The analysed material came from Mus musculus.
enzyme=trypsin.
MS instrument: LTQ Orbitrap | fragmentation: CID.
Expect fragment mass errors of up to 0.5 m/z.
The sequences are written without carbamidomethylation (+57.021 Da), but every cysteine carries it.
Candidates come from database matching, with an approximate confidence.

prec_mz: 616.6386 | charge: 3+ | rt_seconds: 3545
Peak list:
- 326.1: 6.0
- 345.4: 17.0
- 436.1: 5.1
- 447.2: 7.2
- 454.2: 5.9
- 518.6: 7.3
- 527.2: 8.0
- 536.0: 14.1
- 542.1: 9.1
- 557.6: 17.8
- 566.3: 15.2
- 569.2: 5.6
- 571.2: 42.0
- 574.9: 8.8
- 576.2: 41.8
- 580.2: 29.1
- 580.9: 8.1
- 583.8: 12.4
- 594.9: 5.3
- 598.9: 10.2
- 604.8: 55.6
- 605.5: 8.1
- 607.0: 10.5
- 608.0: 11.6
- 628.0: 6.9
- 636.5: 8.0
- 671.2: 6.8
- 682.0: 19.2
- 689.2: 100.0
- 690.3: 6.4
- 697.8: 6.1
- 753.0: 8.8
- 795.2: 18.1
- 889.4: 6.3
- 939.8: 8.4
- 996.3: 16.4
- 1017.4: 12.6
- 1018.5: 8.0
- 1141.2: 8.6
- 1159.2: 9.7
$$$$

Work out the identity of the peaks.
447.2 y4 | 576.2 y5 | 689.2 y6 | 345.4 y6++ | 527.2 y9++ | 583.8 y10++ | 697.8 y12++ | 326.1 b3 | 454.2 b4 | 569.2 b5 | 682.0 b6 | 795.2 b7 | 996.3 b9 | 580.2 b10++ | 636.5 b11++ | 671.2 y6-H2O | 436.1 b4-H2O | 571.2 b10-H2O++ | 690.3 y6 isotope

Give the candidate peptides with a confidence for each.
[-17.0265]-QLTQDLLNSYIENEGK [almost certain]

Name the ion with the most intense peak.
mz=689.2; ion=y6; description=the last 6 residues (IENEGK), charge 1+